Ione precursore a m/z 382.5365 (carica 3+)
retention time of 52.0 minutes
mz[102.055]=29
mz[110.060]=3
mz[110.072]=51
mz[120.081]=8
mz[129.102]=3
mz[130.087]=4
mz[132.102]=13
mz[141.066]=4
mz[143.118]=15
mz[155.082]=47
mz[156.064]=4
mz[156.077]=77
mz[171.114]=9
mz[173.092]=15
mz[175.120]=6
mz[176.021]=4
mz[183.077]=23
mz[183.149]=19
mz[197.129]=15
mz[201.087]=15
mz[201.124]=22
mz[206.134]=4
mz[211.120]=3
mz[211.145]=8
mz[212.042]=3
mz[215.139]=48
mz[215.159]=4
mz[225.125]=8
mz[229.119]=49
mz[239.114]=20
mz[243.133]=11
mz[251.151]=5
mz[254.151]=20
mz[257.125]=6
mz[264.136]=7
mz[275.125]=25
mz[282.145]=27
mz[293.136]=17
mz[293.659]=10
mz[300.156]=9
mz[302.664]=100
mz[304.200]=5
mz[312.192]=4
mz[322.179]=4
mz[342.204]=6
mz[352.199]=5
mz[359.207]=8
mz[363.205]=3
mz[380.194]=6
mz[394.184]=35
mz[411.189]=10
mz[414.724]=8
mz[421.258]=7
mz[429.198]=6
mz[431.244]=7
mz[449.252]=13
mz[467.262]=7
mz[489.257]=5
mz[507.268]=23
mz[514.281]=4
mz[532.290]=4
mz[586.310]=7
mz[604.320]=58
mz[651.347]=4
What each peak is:
y1: 156.077
y2: 293.136
y3: 394.184
y4: 507.268
y5: 604.320
y5 2+: 302.664
y6 2+: 359.207
b2: 201.087
b3: 300.156
b4: 429.198
y2-H2O: 275.125
y4-H2O: 489.257
y5-H2O: 586.310
y5-H2O 2+: 293.659
y7-H2O 2+: 414.724
b2-H2O: 183.077
b3-H2O: 282.145
b4-H2O: 411.189
a1: 102.055
a2: 173.092
int. AV-CO: 143.118
int. AV: 171.114
int. LP-CO: 183.149
int. LT-H2O: 197.129
int. VE-CO: 201.124
int. TH-CO: 211.120
int. LP: 211.145
int. LT: 215.139
int. EL-H2O: 225.125
int. VE: 229.119
int. TH: 239.114
int. EL: 243.133
int. PLT: 312.192
int. VEL: 342.204
int. LTH: 352.199
int. PLTH: 449.252
Imm-H: 110.072
Possible identities: {"EAVELPLTHH": "near certain"}
Modifications: none
Intensity explained: 81%
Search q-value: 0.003
Neutral mass: 1144.588 Da
Cleavage: one end was not made by the enzyme
Stretches of unproven order: E1-A2

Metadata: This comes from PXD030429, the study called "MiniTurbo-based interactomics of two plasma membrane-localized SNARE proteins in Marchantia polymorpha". The material is from Marchantia polymorpha. The study sets up miniTurbo-based proximity biotin labelling in the liverwort Marchantia polymorpha, using the plasma membrane SNARE proteins MpSYP12A and MpSYP13B as baits. Streptavidin pulldowns are compared with a Myc co-immunoprecipitation approach to identify candidate interactors of each SNARE. Proteins were subjected to digestion with trypsin. MS instrument: Q Exactive | fragmentation: HCD.